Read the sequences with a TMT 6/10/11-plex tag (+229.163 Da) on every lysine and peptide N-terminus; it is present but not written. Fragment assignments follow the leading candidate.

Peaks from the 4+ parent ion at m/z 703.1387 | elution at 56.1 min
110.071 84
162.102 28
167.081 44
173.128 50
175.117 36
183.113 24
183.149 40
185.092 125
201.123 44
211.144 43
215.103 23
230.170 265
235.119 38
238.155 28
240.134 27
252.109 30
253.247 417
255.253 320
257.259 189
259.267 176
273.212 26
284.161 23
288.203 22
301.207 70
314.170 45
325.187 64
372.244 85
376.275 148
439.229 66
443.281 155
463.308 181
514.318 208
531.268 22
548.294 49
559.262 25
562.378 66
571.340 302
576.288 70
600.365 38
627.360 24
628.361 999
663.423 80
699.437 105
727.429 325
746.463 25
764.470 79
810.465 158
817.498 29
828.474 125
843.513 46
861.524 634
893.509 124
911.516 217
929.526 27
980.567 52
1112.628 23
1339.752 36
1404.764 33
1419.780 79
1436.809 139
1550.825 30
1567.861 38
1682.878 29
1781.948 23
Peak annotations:
- y1, 376.275
- y2, 463.308
- y3, 562.378
- y4, 663.423
- y5, 764.470
- y6, 861.524
- y8, 1112.628
- y10, 1339.752
- y11, 1436.809
- y13, 1682.878
- y14, 1781.948
- b1, 301.207
- b2, 372.244
- b3, 443.281
- b4, 514.318
- b5, 571.340
- b6, 628.361
- b7, 727.429
- b8, 828.474
- b9, 929.526
- y5-H2O, 746.463
- y6-H2O, 843.513
- y7-H2O, 980.567
- y11-NH3, 1419.780
- y12-NH3, 1550.825
- b8-H2O, 810.465
- b9-H2O, 911.516
- a1, 273.212
- a6, 600.365
- a7, 699.437
- internal VT-CO, 173.128
- internal VT-H2O, 183.113
- internal PL-CO, 183.149
- internal VT, 201.123
- internal PL, 211.144
- internal VD, 215.103
- internal HP, 235.119
- internal NH, 252.109
- internal VVD, 314.170
- internal PLN, 325.187
- internal PLNN, 439.229
- internal PLNNH, 576.288
- imm H, 110.071
- whole tag, 230.170
Hits:
* AAAAGGVTTVVDMPLNNHPTTVSK (99%)
Formula: C116[13C]8H207N31[15N]2O38S; Mass error: +1.7 ppm; Explained intensity: 75%; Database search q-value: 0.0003; From protein: allantoinase (KIW84_015483, A0A9D5H0T8); Measured neutral mass: 2808.526 Da; Order not shown by the fragments: D12-M13, L15-N16, N17-H18

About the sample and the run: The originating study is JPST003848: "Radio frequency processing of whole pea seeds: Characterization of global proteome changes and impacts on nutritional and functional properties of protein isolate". Source species: Lathyrus oleraceus subsp. oleraceus. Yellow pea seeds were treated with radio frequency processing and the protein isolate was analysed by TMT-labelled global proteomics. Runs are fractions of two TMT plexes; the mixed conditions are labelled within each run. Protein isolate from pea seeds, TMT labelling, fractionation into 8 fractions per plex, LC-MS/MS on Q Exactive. The sample: material: seed protein isolate. The protease used was trypsin. MS used: Q Exactive.